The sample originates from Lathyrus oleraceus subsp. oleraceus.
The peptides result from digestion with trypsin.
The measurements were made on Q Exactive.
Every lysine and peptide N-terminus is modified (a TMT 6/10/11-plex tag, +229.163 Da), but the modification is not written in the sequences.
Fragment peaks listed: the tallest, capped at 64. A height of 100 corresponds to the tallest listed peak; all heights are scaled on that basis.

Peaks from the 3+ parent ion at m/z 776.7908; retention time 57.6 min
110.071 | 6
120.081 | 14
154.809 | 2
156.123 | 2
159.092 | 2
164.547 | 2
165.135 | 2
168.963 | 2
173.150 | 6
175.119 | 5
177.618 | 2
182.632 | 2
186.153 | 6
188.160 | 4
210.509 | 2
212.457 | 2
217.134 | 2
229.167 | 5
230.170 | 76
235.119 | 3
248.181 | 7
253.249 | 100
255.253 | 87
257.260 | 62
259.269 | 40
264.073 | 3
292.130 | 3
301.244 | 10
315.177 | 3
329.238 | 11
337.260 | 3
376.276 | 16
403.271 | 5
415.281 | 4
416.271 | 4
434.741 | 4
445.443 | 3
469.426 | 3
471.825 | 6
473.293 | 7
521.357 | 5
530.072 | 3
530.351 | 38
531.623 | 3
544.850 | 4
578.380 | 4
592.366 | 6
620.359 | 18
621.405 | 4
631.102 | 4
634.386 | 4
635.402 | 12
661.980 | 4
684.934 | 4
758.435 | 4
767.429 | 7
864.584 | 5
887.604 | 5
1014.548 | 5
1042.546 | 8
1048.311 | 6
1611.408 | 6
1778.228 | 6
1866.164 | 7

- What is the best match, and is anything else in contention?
    VSGFFTSSVVNSKPGK [0.99]

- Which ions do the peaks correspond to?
  Imm-F (120.081), cleaved tag (230.170), internal SGF (292.130), a1 (301.244), b1 (329.238), y1 (376.276), b2 (416.271), b3 (473.293), y3 (530.351), y6^2 (544.850), a4 (592.366), b4 (620.359), y8-NH3^2 (635.402), b5 (767.429), y4 (887.604), a8 (1014.548), b8 (1042.546)

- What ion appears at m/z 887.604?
  The ion y4 gives the peak at m/z 887.604; it corresponds to the last 4 residues (KPGK), charge 1+.

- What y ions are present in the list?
  y1, y3, y4 and y6.

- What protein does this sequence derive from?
  Senescence domain-containing protein (KIW84_073925, A0A9D4VPY0, Pisum sativum), residues 319 to 334.